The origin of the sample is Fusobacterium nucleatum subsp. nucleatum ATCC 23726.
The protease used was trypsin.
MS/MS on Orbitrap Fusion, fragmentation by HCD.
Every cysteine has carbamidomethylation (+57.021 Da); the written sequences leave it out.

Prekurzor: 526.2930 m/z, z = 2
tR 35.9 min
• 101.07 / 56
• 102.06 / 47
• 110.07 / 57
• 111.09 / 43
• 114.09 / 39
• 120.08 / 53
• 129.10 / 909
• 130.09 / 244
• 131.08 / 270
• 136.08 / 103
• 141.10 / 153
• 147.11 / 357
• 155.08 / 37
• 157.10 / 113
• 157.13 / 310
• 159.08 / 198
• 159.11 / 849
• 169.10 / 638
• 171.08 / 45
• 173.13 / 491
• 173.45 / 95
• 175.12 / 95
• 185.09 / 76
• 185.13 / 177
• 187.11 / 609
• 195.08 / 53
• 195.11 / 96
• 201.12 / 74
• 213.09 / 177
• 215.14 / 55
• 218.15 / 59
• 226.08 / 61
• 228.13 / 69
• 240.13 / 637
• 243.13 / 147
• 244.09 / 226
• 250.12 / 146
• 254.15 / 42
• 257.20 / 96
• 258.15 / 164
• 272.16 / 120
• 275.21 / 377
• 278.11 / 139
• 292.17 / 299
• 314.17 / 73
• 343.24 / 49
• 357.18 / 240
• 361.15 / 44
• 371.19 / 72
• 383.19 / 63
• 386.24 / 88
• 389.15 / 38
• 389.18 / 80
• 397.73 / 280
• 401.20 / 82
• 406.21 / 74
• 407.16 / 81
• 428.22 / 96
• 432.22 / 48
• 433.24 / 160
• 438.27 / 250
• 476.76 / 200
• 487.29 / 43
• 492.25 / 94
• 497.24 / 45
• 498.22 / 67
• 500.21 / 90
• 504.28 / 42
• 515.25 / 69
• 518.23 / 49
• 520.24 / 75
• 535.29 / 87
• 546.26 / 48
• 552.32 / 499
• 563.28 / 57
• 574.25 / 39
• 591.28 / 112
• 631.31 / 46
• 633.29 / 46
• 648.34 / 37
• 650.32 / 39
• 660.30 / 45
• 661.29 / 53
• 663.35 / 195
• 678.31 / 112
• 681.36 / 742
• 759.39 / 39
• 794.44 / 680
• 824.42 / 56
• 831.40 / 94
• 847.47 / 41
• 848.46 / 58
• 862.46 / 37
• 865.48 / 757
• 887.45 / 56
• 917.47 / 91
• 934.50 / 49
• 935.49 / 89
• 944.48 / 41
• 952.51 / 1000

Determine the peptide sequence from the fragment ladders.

For the precursor at m/z 526.2930 in charge state 2+, the neutral mass is 1050.571 Da.

y series, C-terminal residue first, counted from water plus a proton (19.018):
y1 147.11: +128.09 = K
y2 275.21: +128.10 = K
y3 438.27: +163.06 = Y
y4 552.32: +114.05 = N
y5 681.36: +129.04 = E
y6 794.44: +113.08 = L/I
y7 865.48: +71.04 = A
y8 952.51: +87.03 = S
Intact peptide (MH+) less the final y ion: 99.07 = V

b ions: N-terminus first, starting mass one proton (1.007):
b2 187.11: +186.10 = tentatively S + V, order unknown
b3 258.15: +71.04 = A

Peptide matched to the spectrum: VSALENYKK, computed mass 1050.571 Da. The steps do not tell L from I, so the letters chosen there are not shown by the ladders.

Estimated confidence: very high, 99%
Fragment ions: 102.06 imm. E; 129.10 y1-H2O; 130.09 y1-NH3; 131.08 int. SA-CO; 136.08 imm. Y; 147.11 y1; 157.13 int. AL-CO; 159.08 int. SA; 159.11 a2; 169.10 b2-H2O; 185.13 int. AL; 187.11 b2; 215.14 int. LE-CO; 226.08 int. EN-H2O; 240.13 b3-H2O; 243.13 int. LE; 244.09 int. EN; 250.12 int. NY-CO; 254.15 int. SAL-H2O; 257.20 y2-H2O; 258.15 b3; 272.16 int. SAL; 275.21 y2; 278.11 int. NY; 292.17 int. YK; 314.17 int. ALE; 357.18 int. LEN; 389.15 int. ENY-H2O; 397.73 y6(2+); 401.20 int. SALE; 406.21 int. NYK; 407.16 int. ENY; 428.22 int. ALEN; 433.24 y7(2+); 438.27 y3; 476.76 y8(2+); 520.24 int. LENY; 535.29 y4-NH3; 552.32 y4; 663.35 y5-H2O; 681.36 y5; 794.44 y6; 847.47 y7-H2O; 848.46 y7-NH3; 865.48 y7; 934.50 y8-H2O; 935.49 y8-NH3; 952.51 y8